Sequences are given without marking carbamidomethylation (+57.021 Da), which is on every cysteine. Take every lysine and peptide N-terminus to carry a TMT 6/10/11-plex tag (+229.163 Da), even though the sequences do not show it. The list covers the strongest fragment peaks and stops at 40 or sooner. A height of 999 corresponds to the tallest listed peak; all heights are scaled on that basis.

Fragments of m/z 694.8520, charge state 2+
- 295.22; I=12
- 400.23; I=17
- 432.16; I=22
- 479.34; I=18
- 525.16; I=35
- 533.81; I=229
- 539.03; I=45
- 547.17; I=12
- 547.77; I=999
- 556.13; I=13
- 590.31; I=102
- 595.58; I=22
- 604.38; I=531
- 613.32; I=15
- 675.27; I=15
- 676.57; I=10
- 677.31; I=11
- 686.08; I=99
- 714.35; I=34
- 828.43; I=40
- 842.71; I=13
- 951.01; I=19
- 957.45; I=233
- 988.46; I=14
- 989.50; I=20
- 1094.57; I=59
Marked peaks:
y2+	295.22
y3+	432.16
b7++	547.77
b8++	604.38
prec-H2O++	686.08
b4+	714.35
b5+	828.43
b6+	957.45
b7+	1094.57
Best candidate: LNQENEHIY (confidence 0.99)
Molecular formula: C58[13C]4H94N15[15N]O20 | Matched intensity: 77% | Cleavages seen: 5 of 8 | Species: Rattus norvegicus | Neutral mass: 1387.689 Da | Order not shown by the fragments: L1-E4

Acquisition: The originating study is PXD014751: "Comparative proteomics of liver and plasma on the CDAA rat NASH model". organism=Rattus norvegicus. Sample conditions: strain: Han Wistar (RjHan:WI); time: 12 weeks on diet; diet: CDAA and CSAA animals mixed in one TMT plex. Digestion enzyme: trypsin. Spectra from Orbitrap Fusion Lumos, fragmentation method CID. Fragment tolerance: 0.5 m/z.